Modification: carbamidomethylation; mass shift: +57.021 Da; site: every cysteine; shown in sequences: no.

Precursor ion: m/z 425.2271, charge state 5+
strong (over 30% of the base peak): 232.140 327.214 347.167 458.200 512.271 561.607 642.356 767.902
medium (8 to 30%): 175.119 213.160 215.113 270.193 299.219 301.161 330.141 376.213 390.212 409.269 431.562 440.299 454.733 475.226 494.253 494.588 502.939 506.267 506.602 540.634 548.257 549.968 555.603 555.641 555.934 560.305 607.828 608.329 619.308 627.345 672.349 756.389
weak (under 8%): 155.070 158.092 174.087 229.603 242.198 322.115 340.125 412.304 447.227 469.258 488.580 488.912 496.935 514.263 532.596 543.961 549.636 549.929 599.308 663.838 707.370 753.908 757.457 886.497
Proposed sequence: RLGLSDHEIDRLELQN(deam)GR
How sure: 0.99
Lower-ranked matches: -
Formula: C88H148N30O31
Precursor error: +3.0 ppm
Explained intensity: 71%
Bonds covered: 14 of 17
Protein match: Tumor necrosis factor receptor superfamily member 1A (TNFRSF1A, P19438)
Position in protein: 377-394
Precursor neutral mass: 2121.099 Da
Stretches of unproven order: R1-L2, I9-R11
Peak annotations: 158.092 is y1-NH3+, 174.087 is y3++, 175.119 is y1+, 215.113 is y2-NH3+, 229.603 is y4-NH3++, 232.140 is y2+, 242.198 is a2+, 270.193 is b2+, 299.219 is a3+, 322.115 is internal SDH-H2O, 327.214 is b3+, 330.141 is y3-NH3+, 340.125 is internal SDH, 347.167 is y3+, 390.212 is b7++, 412.304 is a4+, 431.562 is b11+++, 440.299 is b4+, 454.733 is b8++, 458.200 is y4-NH3+, 469.258 is b12+++, 475.226 is y4+, 494.253 is y12+++, 494.588 is y12+++ iso1, 512.271 is b13+++, 514.263 is internal EIDR, 532.596 is y13+++, 549.968 is b14+++, 561.607 is y14+++, 599.308 is y15+++, 607.828 is y10++, 608.329 is y10++ iso1, 642.356 is b6+, 663.838 is y11-NH3++, 672.349 is y11++, 767.902 is b13++

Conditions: The biological material was derived from Homo sapiens. Conditions of this sample: strain: A549; material: cells; treatment: TNF-alpha; extract: FLAG-TNF receptor complex pull-down, in-gel digestion; method: SILAC labelling; fraction: 3. Protease used: trypsin. The peptide ions were fragmented by HCD.